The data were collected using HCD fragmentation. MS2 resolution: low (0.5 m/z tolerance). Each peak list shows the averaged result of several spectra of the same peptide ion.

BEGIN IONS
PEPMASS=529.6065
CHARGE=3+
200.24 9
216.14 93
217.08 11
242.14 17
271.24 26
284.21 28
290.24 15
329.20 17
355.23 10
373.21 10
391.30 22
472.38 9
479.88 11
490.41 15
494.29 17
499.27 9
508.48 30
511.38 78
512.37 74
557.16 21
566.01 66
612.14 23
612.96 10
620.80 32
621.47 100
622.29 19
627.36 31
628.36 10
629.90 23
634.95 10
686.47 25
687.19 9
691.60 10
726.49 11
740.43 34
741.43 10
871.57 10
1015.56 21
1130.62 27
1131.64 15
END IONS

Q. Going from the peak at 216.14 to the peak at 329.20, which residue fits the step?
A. The spacing of 113.06 matches leucine or isoleucine (L/I), whose residue mass is 113.08.

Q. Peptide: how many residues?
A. 14 residues long.

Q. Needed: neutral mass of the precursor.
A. 1585.798 Da. Working: subtract the proton mass 1.00728 from the m/z, then multiply by 3.

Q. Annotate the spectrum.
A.
| m/z | ion |
|---|---|
| 284.21 | y2 +HK |
| 621.47 | y5 +HVT |
| 740.43 | y6 +L(+6) |
| 871.57 | y7 +M |
| 479.88 | y8 2+ +S |
| 1015.56 | y9 +G |
| 508.48 | y9 2+ |
| 1130.62 | y10 +D |
| 566.01 | y10 2+ |
| 629.90 | y11 2+ +Q |
| 686.47 | y12 2+ +I |
| 216.14 | b2 +TN |
| 329.20 | b3 +I |
| 499.27 | y9-H2O 2+ |
| 620.80 | y11-H2O 2+ |
| 622.29 | y5 isotope |
| 741.43 | y6 isotope |
| 1131.64 | y10 isotope |

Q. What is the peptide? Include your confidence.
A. TNIQDGSML(+6)HVTHK [99%]